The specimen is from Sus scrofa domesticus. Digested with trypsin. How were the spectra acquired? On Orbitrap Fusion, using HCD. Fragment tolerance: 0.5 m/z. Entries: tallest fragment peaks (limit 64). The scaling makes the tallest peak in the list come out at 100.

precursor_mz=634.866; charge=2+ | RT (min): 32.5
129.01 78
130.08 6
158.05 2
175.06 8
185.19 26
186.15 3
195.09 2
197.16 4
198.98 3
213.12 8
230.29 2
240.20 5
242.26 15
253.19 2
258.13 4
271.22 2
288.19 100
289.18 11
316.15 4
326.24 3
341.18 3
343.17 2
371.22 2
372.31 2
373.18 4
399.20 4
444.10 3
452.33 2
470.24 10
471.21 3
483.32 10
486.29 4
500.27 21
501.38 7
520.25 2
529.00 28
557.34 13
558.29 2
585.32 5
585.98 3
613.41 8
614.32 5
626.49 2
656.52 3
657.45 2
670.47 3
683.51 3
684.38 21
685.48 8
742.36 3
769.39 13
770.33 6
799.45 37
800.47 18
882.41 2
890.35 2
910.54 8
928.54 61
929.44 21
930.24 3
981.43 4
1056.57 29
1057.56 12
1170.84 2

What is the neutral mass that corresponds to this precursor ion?
1267.717 Da; that is (m/z − 1.00728) times 2.

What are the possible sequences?
VLKEDALPDLR (confidence 99%)

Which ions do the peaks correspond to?
158.05 y1-NH3, 175.06 y1, 185.19 a2, 195.09 b2-H2O, 213.12 b2, 271.22 y2-NH3, 288.19 y2, 341.18 b3, 452.33 b4-H2O, 470.24 b4, 471.21 b4 isotope, 483.32 y4-NH3, 500.27 y4, 501.38 y4 isotope, 529.00 y9(2+), 557.34 a5, 585.32 b5, 613.41 y5, 684.38 y6, 685.48 y6 isotope, 769.39 b7, 770.33 b7 isotope, 799.45 y7, 800.47 y7 isotope, 910.54 y8-H2O, 928.54 y8, 929.44 y8 isotope, 981.43 b9, 1056.57 y9, 1057.56 y9 isotope

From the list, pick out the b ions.
b2, b3, b4, b5, b7 and b9.

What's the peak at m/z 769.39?
Ion b7 is the peak at m/z 769.39: the first 7 residues (VLKEDAL), charge 1+.

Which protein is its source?
Basigin (BSG, A0A0B8RT65), residues 61 to 71.

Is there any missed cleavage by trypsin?
Missed cleavage count: 1; located after K3.